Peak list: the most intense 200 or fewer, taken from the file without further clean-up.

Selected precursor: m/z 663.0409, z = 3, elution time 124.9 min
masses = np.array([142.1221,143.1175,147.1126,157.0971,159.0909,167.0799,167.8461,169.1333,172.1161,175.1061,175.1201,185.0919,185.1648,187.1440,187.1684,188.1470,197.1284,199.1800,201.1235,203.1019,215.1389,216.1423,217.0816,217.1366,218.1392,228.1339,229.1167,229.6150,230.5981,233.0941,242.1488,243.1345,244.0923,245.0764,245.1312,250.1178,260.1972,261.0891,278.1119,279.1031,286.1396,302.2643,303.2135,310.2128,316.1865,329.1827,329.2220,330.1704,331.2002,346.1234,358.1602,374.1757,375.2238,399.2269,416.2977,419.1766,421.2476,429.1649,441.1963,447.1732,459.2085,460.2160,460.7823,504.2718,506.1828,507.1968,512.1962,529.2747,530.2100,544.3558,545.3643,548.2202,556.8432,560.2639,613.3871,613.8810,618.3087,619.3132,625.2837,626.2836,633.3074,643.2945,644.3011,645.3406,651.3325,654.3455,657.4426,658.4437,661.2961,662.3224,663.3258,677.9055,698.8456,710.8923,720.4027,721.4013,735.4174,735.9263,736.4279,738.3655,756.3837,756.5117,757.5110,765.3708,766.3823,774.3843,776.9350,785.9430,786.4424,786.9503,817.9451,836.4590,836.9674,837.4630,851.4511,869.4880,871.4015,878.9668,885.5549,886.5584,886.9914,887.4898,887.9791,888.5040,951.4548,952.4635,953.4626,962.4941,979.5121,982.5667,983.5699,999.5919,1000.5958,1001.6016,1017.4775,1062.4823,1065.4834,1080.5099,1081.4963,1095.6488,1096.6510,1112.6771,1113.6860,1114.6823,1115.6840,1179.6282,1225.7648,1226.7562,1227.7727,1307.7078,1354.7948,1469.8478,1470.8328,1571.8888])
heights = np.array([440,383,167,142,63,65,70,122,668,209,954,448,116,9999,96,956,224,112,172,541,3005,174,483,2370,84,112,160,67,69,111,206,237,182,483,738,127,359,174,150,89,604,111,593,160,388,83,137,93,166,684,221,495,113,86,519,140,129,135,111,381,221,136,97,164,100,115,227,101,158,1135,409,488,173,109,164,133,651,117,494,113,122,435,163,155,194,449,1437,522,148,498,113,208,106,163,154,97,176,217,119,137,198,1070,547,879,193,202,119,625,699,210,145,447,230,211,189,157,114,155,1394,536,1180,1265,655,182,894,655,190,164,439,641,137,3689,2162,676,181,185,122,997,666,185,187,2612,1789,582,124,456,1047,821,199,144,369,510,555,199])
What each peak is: 175.1201 (y1), 303.2135 (y2), 416.2977 (y3), 544.3558 (y4), 657.4426 (y5), 329.2220 (y5^2), 756.5117 (y6), 885.5549 (y7), 999.5919 (y8), 1112.6771 (y9), 556.8432 (y9^2), 1225.7648 (y10), 613.3871 (y10^2), 1354.7948 (y11), 677.9055 (y11^2), 1469.8478 (y12), 735.4174 (y12^2), 785.9430 (y13^2), 836.4590 (y14^2), 886.9914 (y15^2), 215.1389 (b2), 316.1865 (b3), 633.3074 (b6), 982.5667 (y8-NH3), 1095.6488 (y9-NH3), 776.9350 (y13-H2O^2), 197.1284 (b2-H2O), 399.2269 (b4-H2O), 187.1440 (a2), 175.1061 (int TT-CO), 185.0919 (int TT-H2O), 201.1235 (int EV-CO), 203.1019 (int TT), 217.0816 (int TD), 228.1339 (int LN), 229.1167 (int EV), 242.1488 (int IQ), 243.1345 (int EL), 244.0923 (int NE), 245.0764 (int DE), 346.1234 (int TDE), 358.1602 (int DEL), 419.1766 (int TTTD), 447.1732 (int TTDE), 459.2085 (int TDEL), 188.1470 (a2 iso1), 216.1423 (b2 iso1), 460.2160 (int TDEL iso1), 545.3643 (y4 iso1), 658.4437 (y5 iso1), 757.5110 (y6 iso1), 786.4424 (y13^2 iso1), 786.9503 (y13^2 iso2), 836.9674 (y14^2 iso1), 837.4630 (y14^2 iso2), 886.5584 (y7 iso1), 887.4898 (y15^2 iso1), 983.5699 (y8-NH3 iso1), 1000.5958 (y8 iso1), 1001.6016 (y8 iso2), 1096.6510 (y9-NH3 iso1), 1113.6860 (y9 iso1), 1114.6823 (y9 iso2), 1115.6840 (y9 iso3)
What it could be:
* TITTTDELLNEVIQLKR (prob. 99%)
Monoisotopic mass: 1986.0997 Da; Mass error: +0.6 ppm; Intensity explained: 66%; Bond coverage: 15 of 16; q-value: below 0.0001; Neutral mass: 1986.101 Da; Order not fixed by the main ion series: T1-I2

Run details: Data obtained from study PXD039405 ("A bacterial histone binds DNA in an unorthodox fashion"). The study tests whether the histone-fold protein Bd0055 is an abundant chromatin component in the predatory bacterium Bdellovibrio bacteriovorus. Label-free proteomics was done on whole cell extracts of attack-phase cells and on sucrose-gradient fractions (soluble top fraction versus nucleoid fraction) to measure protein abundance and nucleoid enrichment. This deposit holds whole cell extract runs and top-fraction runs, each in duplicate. The sample: organism: Bdellovibrio bacteriovorus; material: cells; extract: whole cell extract; method: Q Exactive, HCD, 120 min gradient. The protease used was trypsin. The experiment used HCD for fragmentation.